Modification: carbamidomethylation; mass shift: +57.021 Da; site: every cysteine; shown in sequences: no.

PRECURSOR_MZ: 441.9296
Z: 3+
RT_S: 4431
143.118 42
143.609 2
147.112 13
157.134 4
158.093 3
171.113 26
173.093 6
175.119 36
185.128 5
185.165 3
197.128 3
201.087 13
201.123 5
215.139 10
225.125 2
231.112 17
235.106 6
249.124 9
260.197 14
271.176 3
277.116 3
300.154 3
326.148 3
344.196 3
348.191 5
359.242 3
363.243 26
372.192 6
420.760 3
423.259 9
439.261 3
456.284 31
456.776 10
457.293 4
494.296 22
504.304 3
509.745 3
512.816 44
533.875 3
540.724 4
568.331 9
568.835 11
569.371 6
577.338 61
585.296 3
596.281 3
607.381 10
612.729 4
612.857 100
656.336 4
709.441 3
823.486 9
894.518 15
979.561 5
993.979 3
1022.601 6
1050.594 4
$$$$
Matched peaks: y1 +R at 175.119 | y3 +AL at 359.242 | y5 +LP at 569.371 | y6^2+ +R at 363.243 | y7^2+ +D at 420.760 | y9^2+ +LA at 512.816 | y10^2+ +E at 577.338 | y11^2+ +A at 612.857 | b2 +VA at 171.113 | b3 +E at 300.154 | y1-17 at 158.093 | y2-17 at 271.176 | y7-17 at 823.486 | y8-17 at 894.518 | y9-17^2+ at 504.304 | y10-18^2+ at 568.331 | a2 at 143.118 | int. LA-28 at 157.134 | int. AE-28 at 173.093 | int. LA at 185.128 | int. AE at 201.087 | y10-18^2+ isotope at 568.835
Proposed peptide: VAELADRLPALR - 99%
Molecular formula: C58H102N18O17 | Calculated monoisotopic mass: 1322.7670 Da | Precursor error: -0.0 ppm | Source protein: Histidine triad (HIT) protein (Rmet_0368, Q1LRH2) | Location: 123-134 | Species: Cupriavidus metallidurans | Order not shown by the fragments: L4-A5, L8-P9, A10-L11

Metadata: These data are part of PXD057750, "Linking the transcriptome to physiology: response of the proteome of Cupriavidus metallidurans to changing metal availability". Sample origin: Cupriavidus metallidurans CH34. Recorded for this sample: medium: Tris-buffered mineral salt medium with sodium gluconate. The digestion used trypsin. Instrument: Orbitrap Exploris 480 (fragmentation by HCD).